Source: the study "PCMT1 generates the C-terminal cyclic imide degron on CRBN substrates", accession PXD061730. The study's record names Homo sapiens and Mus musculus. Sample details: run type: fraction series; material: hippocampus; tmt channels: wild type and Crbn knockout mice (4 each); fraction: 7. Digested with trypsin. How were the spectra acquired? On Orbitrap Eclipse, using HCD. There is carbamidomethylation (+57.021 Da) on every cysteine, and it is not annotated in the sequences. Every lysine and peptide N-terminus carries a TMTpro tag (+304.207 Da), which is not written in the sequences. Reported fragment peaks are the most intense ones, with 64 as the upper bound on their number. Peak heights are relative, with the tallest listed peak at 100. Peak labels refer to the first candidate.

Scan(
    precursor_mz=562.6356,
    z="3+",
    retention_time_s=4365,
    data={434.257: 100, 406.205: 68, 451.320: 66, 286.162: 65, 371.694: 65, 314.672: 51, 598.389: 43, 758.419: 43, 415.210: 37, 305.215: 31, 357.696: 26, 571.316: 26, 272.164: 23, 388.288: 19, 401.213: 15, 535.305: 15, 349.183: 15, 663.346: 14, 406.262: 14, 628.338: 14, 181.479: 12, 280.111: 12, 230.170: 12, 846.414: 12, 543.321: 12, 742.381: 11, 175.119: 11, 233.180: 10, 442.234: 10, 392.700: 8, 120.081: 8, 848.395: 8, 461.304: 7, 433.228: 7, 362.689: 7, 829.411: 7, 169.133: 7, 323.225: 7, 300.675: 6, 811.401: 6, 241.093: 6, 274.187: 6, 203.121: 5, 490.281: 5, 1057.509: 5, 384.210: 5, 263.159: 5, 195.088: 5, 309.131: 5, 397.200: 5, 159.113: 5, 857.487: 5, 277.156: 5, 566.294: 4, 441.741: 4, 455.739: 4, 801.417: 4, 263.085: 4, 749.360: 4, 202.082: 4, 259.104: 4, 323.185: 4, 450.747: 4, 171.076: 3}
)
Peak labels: 451.32 y1 +K | 598.39 y2 +F | 758.42 y3 +C | 857.49 y4 +V | 434.26 b1 +E | 571.32 b2 +H | 286.16 b2++ | 628.34 b3 +G | 314.67 b3++ | 742.38 b4 +N | 371.69 b4++ | 829.41 b5 +S | 415.21 b5++ | 277.16 b2-H2O++ | 362.69 b4-H2O++ | 811.40 b5-H2O | 406.21 b5-H2O++ | 455.74 b6-H2O++ | 406.26 a1 | 543.32 a2 | 801.42 a5 | 195.09 int. HG | 202.08 int. NS | 241.09 int. GNS-H2O | 259.10 int. GNS | 309.13 int. HGN | 120.08 imm F | 305.22 intact tag
Likeliest peptide: EHGNSVCFK, probability 0.99
PTMs: only the fixed ones | Chemical formula: C61[13C]14H118N16[15N]4O21S | Calculated monoisotopic mass: 1684.8852 Da | Precursor neutral mass: 1684.885 Da | Order not shown by the fragments: none